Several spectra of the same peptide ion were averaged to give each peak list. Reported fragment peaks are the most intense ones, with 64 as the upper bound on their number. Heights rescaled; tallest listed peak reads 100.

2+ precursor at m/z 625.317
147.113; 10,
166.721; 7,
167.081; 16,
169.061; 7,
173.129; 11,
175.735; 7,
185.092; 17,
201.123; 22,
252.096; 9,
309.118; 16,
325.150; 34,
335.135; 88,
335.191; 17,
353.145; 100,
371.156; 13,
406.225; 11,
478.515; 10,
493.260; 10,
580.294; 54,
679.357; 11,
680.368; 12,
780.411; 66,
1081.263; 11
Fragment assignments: 147.113: y1, 335.191: y3, 406.225: y4, 493.260: y5, 580.294: y6, 679.357: y7, 780.411: y8, 169.061: b2, 371.156: b4, 252.096: b3-18, 353.145: b4-18, 173.129: internal-TV-28, 201.123: internal-TV
Likeliest peptide: Q[-17.0265]GTTVTVSSASTK
Probability: 99%
Lower-ranked matches: none close
Chemical formula: C51H88N14O22
Bonds covered: 9 of 12
Residues whose order the peaks leave open: Q1-G2, S11-T12

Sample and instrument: Ions fragmented via HCD.